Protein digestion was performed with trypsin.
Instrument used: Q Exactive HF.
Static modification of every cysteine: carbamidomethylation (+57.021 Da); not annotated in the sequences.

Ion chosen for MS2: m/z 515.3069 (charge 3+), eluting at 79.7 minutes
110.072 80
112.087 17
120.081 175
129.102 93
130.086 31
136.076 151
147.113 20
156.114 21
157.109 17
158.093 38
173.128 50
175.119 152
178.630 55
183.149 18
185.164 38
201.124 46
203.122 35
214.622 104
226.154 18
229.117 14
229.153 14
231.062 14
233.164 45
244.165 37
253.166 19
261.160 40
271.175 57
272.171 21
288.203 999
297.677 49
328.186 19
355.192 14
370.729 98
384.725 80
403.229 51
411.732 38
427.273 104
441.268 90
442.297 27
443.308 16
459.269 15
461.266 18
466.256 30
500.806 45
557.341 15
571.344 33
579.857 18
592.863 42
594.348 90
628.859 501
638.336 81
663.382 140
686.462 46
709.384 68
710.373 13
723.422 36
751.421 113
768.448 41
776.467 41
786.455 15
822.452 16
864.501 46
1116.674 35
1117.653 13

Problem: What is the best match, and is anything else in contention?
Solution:
* RRDLGGLIFIDLR - 0.99

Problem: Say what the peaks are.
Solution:
  175.12 y1
  288.20 y2
  403.23 y3
  663.38 y5
  776.47 y6
  1116.67 y10
  157.11 b2^2
  214.62 b3^2
  328.19 b6^2
  768.45 b7
  384.73 b7^2
  441.27 b8^2
  571.34 b10^2
  628.86 b11^2
  158.09 y1-NH3
  271.18 y2-NH3
  638.34 b6-NH3
  751.42 b7-NH3
  864.50 b8-NH3
  201.12 internal DL-CO
  229.12 internal DL
  233.16 internal IF-CO
  261.16 internal IF
  112.09 immonium R-NH3
  120.08 immonium F